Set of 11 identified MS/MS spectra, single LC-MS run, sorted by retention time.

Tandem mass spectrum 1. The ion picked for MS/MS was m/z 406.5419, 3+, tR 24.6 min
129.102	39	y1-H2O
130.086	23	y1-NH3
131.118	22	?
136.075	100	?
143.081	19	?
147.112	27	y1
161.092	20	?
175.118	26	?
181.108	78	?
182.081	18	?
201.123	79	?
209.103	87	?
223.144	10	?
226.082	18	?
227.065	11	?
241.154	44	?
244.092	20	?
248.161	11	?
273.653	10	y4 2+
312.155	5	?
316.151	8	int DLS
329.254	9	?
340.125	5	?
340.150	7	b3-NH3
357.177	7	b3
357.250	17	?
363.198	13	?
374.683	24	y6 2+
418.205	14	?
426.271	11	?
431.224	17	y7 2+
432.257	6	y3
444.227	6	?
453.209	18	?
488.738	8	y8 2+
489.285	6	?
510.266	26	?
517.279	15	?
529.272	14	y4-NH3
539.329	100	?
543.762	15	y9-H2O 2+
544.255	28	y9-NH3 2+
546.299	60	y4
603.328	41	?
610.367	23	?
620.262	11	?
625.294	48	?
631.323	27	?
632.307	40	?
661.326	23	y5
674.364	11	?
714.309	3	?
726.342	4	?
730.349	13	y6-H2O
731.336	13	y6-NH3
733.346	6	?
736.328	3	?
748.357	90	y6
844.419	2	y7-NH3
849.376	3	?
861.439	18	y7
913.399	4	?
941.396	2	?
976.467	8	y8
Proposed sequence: IQDLSDNREK
Confidence in the match: 99%
Lower-ranked matches: -

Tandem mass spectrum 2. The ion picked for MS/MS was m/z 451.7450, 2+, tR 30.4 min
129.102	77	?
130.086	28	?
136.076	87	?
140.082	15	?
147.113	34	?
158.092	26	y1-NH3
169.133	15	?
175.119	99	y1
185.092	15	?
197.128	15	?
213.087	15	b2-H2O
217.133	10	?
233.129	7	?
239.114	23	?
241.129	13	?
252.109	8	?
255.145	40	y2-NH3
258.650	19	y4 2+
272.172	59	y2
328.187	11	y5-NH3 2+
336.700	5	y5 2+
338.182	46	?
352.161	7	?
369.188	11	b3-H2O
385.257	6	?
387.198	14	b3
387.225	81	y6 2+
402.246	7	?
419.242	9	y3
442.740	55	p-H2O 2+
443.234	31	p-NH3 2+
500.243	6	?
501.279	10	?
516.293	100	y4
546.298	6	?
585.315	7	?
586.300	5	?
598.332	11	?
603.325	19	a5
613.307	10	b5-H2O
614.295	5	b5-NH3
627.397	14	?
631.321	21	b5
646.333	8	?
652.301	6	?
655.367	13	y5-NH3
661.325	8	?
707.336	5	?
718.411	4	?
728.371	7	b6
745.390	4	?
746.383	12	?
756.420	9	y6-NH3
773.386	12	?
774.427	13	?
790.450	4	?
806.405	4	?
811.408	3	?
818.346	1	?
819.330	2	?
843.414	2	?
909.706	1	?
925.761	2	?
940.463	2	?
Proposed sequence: ETRPFPR
Confidence in the match: 99%
Lower-ranked matches: -

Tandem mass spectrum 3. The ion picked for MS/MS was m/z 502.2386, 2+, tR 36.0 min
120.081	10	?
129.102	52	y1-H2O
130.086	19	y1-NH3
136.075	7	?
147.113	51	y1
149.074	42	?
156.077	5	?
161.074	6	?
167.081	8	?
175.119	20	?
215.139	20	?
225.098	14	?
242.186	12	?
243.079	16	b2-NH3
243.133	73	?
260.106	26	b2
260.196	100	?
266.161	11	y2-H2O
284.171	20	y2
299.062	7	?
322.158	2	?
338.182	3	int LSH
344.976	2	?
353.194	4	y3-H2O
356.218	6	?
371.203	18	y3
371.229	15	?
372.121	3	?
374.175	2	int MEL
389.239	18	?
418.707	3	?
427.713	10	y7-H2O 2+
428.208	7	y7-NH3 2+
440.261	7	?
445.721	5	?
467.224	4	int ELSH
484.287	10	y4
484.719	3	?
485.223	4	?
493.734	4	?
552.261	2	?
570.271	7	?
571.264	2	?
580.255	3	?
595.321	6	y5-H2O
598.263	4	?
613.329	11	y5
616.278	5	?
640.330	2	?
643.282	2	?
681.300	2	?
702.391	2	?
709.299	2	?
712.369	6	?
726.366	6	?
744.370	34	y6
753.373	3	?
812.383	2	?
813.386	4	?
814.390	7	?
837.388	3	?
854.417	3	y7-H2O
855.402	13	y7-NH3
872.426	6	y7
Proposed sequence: MQMELSHK
Confidence in the match: 99%
Lower-ranked matches: -

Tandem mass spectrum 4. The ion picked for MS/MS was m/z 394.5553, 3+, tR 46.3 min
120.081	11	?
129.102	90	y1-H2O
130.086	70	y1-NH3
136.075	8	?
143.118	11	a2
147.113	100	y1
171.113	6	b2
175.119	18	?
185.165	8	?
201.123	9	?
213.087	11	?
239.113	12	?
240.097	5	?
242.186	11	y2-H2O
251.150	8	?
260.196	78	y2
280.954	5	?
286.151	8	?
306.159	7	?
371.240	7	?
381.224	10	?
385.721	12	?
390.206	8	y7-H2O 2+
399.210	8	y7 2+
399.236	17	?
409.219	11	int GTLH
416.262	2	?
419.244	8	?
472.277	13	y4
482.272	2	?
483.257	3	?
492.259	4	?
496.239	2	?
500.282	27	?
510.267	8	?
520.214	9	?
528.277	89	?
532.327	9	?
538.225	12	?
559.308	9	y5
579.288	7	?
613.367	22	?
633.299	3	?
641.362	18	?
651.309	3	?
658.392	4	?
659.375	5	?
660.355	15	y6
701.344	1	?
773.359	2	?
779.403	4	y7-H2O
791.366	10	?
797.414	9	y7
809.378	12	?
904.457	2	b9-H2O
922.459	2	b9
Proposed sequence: IGTLHTSPDLK
Confidence in the match: 99%
Lower-ranked matches: -

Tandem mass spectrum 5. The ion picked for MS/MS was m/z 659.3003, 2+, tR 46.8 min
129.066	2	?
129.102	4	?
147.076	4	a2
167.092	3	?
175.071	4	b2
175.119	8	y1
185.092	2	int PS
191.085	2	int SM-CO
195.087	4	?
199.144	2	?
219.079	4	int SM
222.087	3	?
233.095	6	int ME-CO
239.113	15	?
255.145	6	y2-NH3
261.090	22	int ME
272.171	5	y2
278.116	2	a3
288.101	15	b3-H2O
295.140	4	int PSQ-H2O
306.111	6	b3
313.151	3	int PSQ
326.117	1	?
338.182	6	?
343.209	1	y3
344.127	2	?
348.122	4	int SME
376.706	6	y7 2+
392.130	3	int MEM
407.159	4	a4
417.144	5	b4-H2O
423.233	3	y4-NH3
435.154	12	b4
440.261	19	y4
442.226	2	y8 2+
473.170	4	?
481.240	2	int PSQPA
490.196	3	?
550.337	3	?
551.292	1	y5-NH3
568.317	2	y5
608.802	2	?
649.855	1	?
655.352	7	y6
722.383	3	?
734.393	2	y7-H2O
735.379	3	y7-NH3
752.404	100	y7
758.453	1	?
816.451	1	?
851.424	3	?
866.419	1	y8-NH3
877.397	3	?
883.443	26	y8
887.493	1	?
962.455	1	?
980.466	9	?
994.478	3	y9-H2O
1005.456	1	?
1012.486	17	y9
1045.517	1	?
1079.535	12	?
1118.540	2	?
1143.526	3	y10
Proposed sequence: SSMEMPSQPAPR
Confidence in the match: 99%
Lower-ranked matches: -

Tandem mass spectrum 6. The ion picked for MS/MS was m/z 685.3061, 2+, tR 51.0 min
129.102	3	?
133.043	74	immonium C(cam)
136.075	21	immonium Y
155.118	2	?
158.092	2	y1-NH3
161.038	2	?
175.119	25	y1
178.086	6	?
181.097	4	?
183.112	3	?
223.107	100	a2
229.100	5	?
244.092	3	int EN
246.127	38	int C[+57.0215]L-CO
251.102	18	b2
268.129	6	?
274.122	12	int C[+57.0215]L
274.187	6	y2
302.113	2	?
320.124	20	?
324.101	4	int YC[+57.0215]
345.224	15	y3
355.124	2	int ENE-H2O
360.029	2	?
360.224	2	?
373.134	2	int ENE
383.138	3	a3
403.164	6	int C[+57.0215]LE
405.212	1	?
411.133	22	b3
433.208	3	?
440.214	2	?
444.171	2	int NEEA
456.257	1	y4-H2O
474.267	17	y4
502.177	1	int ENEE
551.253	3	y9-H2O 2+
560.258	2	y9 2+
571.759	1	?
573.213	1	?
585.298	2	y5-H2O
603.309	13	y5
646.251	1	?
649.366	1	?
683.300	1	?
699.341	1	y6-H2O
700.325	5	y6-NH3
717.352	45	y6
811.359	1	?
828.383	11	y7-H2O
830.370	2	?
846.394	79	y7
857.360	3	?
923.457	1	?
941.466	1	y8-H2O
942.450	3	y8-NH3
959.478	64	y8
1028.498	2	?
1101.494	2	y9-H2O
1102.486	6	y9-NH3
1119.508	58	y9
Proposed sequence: SYC[+57.0215]LENEEAVR
Confidence in the match: 99%
Lower-ranked matches: -

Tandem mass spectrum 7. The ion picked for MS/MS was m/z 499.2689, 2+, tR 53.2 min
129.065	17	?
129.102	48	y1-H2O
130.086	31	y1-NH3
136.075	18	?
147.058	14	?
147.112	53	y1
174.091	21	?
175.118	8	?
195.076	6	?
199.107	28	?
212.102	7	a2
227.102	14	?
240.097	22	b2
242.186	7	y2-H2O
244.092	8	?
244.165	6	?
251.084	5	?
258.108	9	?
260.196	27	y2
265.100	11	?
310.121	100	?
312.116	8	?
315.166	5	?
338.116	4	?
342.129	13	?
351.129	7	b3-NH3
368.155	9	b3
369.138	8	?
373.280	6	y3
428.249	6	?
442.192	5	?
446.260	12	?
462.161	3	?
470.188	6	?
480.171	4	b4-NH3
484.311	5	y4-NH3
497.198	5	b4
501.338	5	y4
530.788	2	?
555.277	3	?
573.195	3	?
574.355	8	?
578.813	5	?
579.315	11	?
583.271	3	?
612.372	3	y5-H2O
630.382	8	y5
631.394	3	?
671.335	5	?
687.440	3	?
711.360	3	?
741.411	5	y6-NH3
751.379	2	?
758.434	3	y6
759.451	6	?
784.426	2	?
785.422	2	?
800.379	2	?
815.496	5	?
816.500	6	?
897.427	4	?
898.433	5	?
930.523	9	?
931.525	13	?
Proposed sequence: [-17.0265]-QQQEQLLK
Confidence in the match: 99%
Lower-ranked matches: -

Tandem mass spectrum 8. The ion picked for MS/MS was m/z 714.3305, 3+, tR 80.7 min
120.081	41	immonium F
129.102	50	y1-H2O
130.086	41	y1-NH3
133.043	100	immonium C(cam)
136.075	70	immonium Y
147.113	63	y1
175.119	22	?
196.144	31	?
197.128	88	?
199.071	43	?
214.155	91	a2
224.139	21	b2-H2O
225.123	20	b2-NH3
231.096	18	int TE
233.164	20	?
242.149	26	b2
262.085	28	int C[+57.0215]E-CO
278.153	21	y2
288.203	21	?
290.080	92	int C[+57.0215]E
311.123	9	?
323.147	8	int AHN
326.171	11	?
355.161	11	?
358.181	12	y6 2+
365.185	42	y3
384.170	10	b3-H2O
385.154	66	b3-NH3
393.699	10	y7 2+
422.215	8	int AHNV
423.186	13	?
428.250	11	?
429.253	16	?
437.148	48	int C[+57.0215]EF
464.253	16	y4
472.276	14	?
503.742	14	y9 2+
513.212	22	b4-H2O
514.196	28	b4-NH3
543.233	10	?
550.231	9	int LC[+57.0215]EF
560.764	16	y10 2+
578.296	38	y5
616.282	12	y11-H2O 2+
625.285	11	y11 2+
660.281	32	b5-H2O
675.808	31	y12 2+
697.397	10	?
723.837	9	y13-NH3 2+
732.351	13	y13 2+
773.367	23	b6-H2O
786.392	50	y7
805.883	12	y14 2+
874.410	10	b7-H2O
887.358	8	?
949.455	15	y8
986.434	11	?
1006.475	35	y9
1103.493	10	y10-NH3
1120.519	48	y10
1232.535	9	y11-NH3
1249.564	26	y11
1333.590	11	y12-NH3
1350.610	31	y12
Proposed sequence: QLC[+57.0215]EFLTENGYAHNVSMK
Confidence in the match: 99%
Lower-ranked matches: -

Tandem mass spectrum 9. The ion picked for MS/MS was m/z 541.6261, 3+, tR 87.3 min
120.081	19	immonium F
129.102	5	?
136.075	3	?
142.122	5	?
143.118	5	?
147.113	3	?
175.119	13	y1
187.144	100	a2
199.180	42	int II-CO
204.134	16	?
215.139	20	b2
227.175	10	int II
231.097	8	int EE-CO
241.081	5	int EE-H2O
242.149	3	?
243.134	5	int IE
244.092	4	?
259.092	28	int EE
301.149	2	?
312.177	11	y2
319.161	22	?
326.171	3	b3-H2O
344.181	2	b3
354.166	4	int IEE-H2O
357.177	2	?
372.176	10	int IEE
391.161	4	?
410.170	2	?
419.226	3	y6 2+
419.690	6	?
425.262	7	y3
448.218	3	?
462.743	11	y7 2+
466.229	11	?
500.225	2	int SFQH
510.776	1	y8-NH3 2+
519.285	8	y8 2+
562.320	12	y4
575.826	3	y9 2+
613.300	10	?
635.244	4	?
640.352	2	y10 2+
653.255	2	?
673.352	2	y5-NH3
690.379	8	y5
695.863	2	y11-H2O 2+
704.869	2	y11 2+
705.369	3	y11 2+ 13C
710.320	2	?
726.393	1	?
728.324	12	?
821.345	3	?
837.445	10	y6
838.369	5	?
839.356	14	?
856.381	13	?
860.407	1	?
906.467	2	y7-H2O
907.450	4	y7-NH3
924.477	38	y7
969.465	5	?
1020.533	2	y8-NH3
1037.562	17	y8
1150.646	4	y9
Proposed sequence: TIEEIISFQHLHR
Confidence in the match: 99%
Lower-ranked matches: -

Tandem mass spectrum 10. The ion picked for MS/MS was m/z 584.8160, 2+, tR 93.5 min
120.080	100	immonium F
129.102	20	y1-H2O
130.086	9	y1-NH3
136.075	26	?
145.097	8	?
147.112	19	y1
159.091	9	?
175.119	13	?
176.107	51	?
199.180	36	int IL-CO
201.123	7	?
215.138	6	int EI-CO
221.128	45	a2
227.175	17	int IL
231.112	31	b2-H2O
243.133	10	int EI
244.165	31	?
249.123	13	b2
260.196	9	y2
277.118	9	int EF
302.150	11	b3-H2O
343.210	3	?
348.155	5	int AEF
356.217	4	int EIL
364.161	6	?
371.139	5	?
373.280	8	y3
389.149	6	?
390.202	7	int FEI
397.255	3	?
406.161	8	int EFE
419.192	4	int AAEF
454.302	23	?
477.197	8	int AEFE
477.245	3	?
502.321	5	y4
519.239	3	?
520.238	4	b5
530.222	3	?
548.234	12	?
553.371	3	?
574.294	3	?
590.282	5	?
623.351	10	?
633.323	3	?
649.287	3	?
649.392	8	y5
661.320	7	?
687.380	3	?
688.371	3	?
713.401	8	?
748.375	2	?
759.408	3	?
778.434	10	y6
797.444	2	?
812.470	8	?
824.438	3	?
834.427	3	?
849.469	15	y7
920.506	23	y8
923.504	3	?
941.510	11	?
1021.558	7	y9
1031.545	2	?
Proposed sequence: FTAAEFEILK
Confidence in the match: 99%
Lower-ranked matches: -

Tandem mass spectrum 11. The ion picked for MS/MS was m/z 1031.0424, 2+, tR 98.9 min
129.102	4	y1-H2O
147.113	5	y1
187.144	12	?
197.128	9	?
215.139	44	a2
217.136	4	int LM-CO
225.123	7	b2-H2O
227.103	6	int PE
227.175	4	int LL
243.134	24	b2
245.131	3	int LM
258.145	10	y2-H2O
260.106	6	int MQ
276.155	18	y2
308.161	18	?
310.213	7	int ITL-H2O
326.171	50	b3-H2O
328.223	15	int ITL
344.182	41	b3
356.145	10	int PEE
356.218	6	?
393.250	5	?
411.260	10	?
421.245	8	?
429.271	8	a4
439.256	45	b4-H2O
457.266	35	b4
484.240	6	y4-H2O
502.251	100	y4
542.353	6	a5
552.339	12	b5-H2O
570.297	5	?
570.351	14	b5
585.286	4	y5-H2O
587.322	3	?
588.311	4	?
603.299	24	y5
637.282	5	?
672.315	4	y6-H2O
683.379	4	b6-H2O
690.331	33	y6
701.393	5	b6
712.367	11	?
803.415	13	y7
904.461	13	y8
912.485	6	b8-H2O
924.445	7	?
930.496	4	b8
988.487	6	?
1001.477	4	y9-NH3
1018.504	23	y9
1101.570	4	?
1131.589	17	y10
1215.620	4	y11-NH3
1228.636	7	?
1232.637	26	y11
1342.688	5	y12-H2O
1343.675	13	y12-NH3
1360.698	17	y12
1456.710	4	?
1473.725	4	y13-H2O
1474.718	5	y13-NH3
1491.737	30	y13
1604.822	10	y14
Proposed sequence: EITLLMQTLNTLSTPEEK
Confidence in the match: 99%
Lower-ranked matches: -

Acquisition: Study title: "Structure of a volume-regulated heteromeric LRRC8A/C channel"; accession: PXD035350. Organisms in this study: Homo sapiens and Mus musculus. Proteolytic enzyme: trypsin. Run on Orbitrap Exploris 480.